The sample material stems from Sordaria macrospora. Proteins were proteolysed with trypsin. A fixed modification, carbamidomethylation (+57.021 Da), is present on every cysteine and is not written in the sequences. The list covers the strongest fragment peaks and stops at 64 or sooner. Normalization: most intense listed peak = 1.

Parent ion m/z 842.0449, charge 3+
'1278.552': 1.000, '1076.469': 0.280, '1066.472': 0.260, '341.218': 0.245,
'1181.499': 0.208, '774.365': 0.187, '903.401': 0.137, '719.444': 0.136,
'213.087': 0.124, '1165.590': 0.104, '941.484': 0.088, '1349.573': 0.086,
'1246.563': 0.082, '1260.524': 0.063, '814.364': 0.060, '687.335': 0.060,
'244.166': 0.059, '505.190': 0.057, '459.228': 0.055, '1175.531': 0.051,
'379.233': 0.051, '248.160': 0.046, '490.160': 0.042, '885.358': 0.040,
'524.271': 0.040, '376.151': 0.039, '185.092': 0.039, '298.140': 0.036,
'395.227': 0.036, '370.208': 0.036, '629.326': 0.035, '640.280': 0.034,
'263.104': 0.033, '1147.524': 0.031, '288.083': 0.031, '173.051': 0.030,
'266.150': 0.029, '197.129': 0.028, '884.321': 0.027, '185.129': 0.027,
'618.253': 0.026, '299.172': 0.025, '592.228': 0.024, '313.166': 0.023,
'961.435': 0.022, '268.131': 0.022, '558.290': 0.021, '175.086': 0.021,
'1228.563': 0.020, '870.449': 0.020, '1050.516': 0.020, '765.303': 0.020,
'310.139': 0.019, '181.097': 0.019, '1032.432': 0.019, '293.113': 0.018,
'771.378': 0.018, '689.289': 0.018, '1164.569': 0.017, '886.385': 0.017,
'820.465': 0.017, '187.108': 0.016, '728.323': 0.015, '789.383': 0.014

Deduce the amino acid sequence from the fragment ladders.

Precursor m/z 842.0449, charge 3+, neutral mass 2523.113 Da.

y series, C-terminal residue first, counted from water plus a proton (19.018):
y2 248.160: +229.142 = possibly K + T (order not shown)
y3 395.227: +147.067 = F
y4 524.271: +129.044 = E
y5 687.335: +163.064 = Y
y6 774.365: +87.030 = S
y7 903.401: +129.036 = E
y8 1066.472: +163.071 = Y
y9 1181.499: +115.027 = D
y10 1278.552: +97.053 = P
y11 1349.573: +71.021 = A
Subtract the last y ion from the whole peptide (MH+): 1174.55 = a gap that this step does not resolve

Take a proton (1.007) as the start and read the b series from the N-terminus:
b? 288.083: +287.076 = a gap that this step does not resolve
b? 490.160: +202.077 = possibly A + M, or D + S, or T + T (order not shown)
b? 618.253: +128.093 = K
b? 814.364: +196.111 = possibly P + V (order not shown)
b? 961.435: +147.071 = F
b? 1076.469: +115.034 = D
b? 1175.531: +99.062 = V
b? 1246.563: +71.032 = A

So far the sequence reads <287.076><202.077>K<196.111>FDVAPDYESYEF<229.142>, with masses in place of the unread parts.

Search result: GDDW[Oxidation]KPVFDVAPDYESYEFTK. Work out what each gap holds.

The gap of 287.076 is GDD, calculated 287.075.
The gap of 202.077 is W[Oxidation], calculated 202.074.
The gap of 196.111 is PV, calculated 196.121.
The gap of 229.142 is TK, calculated 229.143.
Whole peptide: calculated 2523.112 Da, measured 2523.113.

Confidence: highly likely
Ions assigned: int. PD-28 = 185.092, int. PV = 197.129, int. PD = 213.087, y(2) = 248.160, int. FD = 263.104, b(3) = 288.083, int. YE = 293.113, int. PDY = 376.151, y(3) = 395.227, b(4) = 490.160, int. PDYE = 505.190, y(4) = 524.271, int. PVFDV = 558.290, int. PDYES = 592.228, b(5) = 618.253, int. PVFDVA = 629.326, y(5) = 687.335, y(6) = 774.365, b(7) = 814.364, y(7)-17 = 886.385, y(7) = 903.401, b(8) = 961.435, y(8) = 1066.472, b(9) = 1076.469, b(10) = 1175.531, y(9) = 1181.499, b(11)-18 = 1228.563, b(11) = 1246.563, y(10)-18 = 1260.524, y(10) = 1278.552, y(11) = 1349.573